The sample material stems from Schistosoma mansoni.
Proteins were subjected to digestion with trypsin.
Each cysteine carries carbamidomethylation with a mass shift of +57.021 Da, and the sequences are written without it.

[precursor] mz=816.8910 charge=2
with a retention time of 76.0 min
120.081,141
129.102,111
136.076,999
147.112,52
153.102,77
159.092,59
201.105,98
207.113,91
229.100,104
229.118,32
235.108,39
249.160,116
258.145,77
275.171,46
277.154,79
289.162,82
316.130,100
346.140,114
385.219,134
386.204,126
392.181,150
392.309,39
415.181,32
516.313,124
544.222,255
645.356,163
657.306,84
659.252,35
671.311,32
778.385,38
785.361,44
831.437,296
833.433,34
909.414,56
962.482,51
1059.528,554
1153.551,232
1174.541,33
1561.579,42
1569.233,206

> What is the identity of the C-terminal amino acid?
It is lysine (K).

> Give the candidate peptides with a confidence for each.
[Gln->pyro-Glu]-QAYLDPMWEIQQK
Estimated confidence: 0.99

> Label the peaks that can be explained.
immonium Y	136.076
y8	1059.528
y6	831.437
internal PMWE	544.222
y5	645.356
internal YLD	392.181
y3-H2O	385.219
y3-NH3	386.204
y4	516.313
internal YL-CO	249.160
b3	346.140
y1-H2O	129.102
internal PM	229.100
internal WE	316.130
internal PM-CO	201.105
internal AY-CO	207.113
internal PMWEI	657.306
internal YL	277.154
y2-NH3	258.145
immonium W	159.092
y1	147.112
y7	962.482
y2	275.171
internal PMWEIQ	785.361
internal AY	235.108
internal LD	229.118
internal PMW	415.181

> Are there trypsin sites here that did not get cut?
Count: 0.

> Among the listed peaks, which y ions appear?
y1, y2, y4, y5, y6, y7 and y8.

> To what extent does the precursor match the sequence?
The m/z calculates to 816.8900, so the error is +1.3 ppm.